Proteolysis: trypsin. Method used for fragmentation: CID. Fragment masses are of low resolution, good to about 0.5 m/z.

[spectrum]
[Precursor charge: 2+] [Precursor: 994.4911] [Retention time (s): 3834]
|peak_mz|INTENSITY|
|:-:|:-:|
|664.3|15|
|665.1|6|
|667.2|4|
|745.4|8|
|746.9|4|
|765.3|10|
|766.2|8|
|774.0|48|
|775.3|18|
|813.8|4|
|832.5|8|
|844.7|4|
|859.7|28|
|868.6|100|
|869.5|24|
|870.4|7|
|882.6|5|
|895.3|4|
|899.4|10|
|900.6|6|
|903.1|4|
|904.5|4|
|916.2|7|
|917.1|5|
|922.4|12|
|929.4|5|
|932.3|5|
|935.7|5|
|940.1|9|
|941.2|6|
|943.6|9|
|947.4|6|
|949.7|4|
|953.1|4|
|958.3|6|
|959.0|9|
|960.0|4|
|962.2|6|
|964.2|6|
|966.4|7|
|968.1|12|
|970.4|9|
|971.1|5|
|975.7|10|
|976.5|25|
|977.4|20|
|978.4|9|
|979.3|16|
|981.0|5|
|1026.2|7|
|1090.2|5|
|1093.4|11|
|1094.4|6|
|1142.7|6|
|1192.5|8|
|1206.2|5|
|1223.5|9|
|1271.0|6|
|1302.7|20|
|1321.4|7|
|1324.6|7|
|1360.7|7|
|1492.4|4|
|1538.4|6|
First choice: GVNPWIEVDGGVTPAN[+0.9840]AYK
Est. probability: 0.90
Competing matches: n/a
Modified residues: deamidation on N16; Calculated mass: 1986.9687 Da; Error: -0.5 ppm; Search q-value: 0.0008; Measured neutral mass: 1986.968 Da
Ion assignments: 664.3 y6+; 665.1 y6+ iso1; 667.2 b6+; 765.3 y7+; 859.7 y16++; 895.3 b8+; 978.4 y10+; 1093.4 y11+; 1094.4 y11+ iso1; 1192.5 y12+; 1223.5 b12+; 1324.6 b13+